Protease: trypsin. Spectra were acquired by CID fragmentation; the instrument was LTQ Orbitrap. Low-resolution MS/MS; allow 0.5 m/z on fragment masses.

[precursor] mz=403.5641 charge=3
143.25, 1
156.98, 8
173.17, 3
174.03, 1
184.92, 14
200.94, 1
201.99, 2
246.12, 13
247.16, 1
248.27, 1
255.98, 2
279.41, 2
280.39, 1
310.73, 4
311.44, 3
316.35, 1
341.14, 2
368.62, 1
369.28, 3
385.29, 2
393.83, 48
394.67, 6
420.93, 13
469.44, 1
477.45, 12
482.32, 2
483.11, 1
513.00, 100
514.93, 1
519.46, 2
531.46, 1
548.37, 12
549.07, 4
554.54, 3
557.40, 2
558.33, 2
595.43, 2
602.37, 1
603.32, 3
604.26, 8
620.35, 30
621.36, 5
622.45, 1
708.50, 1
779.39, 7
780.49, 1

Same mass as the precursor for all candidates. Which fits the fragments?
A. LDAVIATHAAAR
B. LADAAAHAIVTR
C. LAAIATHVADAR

C, peptide LAAIATHVADAR. Looking at matched b and y ions, we get 3 for A, 4 for B and 11 for C.

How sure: 0.99
Fragment annotation: 513.00: y10^2+ | 184.92: b2 | 420.93: y8^2+ | 246.12: y2 | 548.37: y11^2+ | 477.45: y9^2+ | 369.28: b4 | 255.98: b3 | 482.32: b10^2+